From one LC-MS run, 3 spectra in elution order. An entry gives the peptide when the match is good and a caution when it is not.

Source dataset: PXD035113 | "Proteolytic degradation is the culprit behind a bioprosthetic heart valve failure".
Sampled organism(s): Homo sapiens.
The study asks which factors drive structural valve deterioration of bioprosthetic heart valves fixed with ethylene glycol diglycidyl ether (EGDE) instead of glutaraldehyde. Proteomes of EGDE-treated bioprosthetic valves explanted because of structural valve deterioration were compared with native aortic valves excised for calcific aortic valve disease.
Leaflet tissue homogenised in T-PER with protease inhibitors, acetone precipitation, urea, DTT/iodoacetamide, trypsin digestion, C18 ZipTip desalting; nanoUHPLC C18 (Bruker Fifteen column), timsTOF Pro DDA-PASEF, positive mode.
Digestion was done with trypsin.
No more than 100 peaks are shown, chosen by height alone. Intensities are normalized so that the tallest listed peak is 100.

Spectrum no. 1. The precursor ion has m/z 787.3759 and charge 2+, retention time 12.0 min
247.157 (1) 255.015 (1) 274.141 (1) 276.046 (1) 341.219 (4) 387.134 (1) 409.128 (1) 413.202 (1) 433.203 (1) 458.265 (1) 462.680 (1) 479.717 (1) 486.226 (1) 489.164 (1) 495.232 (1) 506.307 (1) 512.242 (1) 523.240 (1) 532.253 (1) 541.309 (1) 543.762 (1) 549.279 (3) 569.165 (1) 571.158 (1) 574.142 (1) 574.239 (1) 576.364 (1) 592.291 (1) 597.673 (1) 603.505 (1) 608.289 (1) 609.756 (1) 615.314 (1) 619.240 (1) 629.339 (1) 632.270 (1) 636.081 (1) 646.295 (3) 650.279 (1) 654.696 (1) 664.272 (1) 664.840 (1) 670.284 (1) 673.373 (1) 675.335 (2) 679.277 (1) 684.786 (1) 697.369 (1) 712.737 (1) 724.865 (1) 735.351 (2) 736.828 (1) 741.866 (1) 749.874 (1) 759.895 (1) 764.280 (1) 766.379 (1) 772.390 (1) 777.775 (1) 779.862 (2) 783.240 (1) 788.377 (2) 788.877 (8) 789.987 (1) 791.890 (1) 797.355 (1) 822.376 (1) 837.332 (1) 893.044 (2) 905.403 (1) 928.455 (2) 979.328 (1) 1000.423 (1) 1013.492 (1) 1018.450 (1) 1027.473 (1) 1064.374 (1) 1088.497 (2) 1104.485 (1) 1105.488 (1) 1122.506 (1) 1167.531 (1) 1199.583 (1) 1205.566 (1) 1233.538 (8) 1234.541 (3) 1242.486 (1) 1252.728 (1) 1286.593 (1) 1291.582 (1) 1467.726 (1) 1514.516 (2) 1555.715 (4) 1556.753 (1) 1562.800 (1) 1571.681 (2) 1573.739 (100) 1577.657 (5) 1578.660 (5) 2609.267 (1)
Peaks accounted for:
341.22 y3
928.46 y8
1199.58 y10
646.30 b5
1104.49 b9
1233.54 b10
1573.74 parent
1105.49 b9 M+1
1234.54 b10 M+1
Assignment: ITC[Carbamidomethyl]RN[Deamidated]GQWSEPPK (40%) / something else (60%)

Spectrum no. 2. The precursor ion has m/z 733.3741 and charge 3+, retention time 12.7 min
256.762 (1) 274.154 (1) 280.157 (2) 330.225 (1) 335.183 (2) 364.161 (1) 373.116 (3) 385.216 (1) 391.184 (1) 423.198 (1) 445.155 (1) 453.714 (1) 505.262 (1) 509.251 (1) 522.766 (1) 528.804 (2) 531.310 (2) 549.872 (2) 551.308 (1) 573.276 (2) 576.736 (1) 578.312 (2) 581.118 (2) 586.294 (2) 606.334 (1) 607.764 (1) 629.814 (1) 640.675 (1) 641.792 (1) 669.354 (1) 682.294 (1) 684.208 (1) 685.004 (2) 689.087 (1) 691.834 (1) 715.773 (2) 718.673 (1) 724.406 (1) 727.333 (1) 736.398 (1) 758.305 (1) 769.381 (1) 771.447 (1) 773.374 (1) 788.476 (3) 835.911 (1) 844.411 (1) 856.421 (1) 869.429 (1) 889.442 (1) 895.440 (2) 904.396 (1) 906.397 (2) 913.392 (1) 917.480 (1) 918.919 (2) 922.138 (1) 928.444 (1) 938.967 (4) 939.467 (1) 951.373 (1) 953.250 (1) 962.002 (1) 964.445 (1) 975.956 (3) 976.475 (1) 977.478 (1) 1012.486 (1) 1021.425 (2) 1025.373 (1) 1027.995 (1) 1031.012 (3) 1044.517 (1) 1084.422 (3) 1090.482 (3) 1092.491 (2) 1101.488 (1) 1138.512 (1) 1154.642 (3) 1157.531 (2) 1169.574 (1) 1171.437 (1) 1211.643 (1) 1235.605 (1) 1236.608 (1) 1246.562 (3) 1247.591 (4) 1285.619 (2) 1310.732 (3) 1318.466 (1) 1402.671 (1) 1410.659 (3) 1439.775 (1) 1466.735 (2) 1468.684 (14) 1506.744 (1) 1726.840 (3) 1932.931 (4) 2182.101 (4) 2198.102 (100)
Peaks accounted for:
531.31 y5
1211.64 y11
1310.73 y12
835.91 y15^2
1932.93 y17
1031.01 y18^2
641.79 b10^2
1410.66 b11
975.96 b17^2
2198.10 parent
Assignment: HKVYAC[Carbamidomethyl]EVTH[Carbamidomethyl]QGLSSPVTK (30%) / HKVYAC[Carbamidomethyl]E[Carbamidomethyl]VTHQGLSSPVTK (5%) / something else (65%)

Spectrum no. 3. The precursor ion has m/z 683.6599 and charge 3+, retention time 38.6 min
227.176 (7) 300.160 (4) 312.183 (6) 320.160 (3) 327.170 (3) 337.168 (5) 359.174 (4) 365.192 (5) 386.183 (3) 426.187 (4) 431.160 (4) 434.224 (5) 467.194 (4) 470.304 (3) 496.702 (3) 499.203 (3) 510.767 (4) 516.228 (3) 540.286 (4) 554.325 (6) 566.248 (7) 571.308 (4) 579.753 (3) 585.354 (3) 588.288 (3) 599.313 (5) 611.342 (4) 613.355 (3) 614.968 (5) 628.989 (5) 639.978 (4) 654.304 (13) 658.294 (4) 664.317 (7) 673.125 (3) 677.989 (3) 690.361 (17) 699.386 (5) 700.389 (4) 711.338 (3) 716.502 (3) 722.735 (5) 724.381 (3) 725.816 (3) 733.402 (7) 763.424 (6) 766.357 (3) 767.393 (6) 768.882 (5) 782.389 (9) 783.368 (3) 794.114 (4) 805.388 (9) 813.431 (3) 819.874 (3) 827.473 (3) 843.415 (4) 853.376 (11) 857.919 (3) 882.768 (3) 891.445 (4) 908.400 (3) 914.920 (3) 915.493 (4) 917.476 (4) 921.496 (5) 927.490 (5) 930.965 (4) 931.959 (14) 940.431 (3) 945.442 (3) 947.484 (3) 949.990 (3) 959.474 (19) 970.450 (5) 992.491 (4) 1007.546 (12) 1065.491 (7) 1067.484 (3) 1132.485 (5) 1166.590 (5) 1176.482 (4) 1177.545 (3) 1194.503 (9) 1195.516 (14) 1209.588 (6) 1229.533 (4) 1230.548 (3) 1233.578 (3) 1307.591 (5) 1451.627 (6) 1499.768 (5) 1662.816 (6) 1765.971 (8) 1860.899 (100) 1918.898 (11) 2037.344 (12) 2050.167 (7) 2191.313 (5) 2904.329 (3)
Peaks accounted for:
690.36 y5
805.39 y6
1065.49 y8
1194.50 y9
1307.59 y10
654.30 y10^2
767.39 y12^2
1662.82 y13
1860.90 y15
930.97 y15^2
959.47 y16^2
337.17 y5-17^2
724.38 b7-18
677.99 parent-17^3
431.16 EDW internal
554.33 PTELL internal
1195.52 y9 M+1
Assignment: MGPTELLIEMEDWK[Carbamidomethyl]GDK (45%) / MGPTELLIEMEDWKGD[Carbamidomethyl]K (20%) / something else (35%)